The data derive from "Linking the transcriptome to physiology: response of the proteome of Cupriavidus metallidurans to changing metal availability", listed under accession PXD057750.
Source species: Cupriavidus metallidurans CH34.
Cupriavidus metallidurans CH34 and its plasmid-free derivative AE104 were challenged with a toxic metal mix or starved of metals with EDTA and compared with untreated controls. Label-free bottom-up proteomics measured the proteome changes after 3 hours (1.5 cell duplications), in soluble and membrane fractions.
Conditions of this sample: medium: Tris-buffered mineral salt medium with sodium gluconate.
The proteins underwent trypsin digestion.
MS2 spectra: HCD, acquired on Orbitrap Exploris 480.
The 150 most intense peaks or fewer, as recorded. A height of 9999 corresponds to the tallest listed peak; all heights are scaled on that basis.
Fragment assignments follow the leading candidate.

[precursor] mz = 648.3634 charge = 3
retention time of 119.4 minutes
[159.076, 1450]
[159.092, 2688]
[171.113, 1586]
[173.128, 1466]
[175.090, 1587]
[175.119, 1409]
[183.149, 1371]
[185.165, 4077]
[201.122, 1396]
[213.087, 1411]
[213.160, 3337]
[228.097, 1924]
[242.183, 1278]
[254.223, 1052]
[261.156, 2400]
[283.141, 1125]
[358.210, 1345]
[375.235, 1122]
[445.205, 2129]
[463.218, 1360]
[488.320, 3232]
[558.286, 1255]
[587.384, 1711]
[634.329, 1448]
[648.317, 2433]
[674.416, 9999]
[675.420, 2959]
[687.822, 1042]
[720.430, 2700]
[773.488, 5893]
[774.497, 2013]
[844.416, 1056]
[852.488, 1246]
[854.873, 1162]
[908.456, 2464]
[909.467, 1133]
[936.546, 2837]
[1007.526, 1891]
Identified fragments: {"159.092": "imm W", "173.128": "internal-LS-CO", "175.119": "y1", "185.165": "internal-VL-CO", "201.122": "internal-LS", "213.160": "internal-VL", "358.210": "y3-NH3", "375.235": "y3", "488.320": "y4", "587.384": "y5", "674.416": "y6", "675.420": "y6 M+1", "773.488": "y7", "774.497": "y7 M+1", "908.456": "b8", "909.467": "b8 M+1", "936.546": "y8", "1007.526": "b9"}
Best candidate: VKPEWGPNVYVSVLSIR
Probability: 0.99
Modified residues: none; Calculated mass: 1942.0676 Da; Bonds covered: 8 of 16; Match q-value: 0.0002; Taxon: Cupriavidus metallidurans; Order not shown by the fragments: V1-N8, S15-I16